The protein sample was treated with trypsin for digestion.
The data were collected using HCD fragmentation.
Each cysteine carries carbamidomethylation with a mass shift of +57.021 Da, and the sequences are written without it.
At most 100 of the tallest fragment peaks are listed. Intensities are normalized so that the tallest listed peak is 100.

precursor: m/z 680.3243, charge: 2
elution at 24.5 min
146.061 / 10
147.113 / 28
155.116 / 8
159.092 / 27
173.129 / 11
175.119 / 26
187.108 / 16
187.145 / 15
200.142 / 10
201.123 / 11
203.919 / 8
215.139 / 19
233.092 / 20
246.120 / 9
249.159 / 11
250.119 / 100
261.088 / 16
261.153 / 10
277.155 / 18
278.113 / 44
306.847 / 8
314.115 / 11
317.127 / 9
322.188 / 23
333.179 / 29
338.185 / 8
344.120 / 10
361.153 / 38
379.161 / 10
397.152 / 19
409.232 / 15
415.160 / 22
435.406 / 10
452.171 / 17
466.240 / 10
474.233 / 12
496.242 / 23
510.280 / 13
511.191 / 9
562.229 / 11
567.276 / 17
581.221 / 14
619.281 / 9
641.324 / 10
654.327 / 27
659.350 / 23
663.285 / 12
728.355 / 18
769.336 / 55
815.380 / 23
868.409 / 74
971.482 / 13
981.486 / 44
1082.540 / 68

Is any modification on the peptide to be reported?
No, none to report.

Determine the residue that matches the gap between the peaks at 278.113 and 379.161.
Observed difference: 101.048. Matching residue: threonine (T). Residue mass: 101.048.

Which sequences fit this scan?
{"NYTLVSDAYGEK": 0.99}

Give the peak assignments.
y1 +K 147.113
y3 +GE 333.179
y4 +Y 496.242
y5 +A 567.276
y7 +SD 769.336
y8 +V 868.409
y9 +L 981.486
y10 +T 1082.540
b2 +NY 278.113
b3 +T 379.161
b2-NH3 261.088
b3-H2O 361.153
b4-H2O 474.233
a2 250.119
int. VS 187.108
int. TL-CO 187.145
int. TL 215.139

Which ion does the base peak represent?
The annotation at m/z 250.119 is a2, which stands for the first 2 residues (NY), charge 1+, minus CO.

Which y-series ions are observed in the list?
y1, y3, y4, y5, y7, y8, y9 and y10.

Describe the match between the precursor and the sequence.
m/z (calc) = 680.3250; error = -1.0 ppm.

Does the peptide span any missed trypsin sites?
Zero.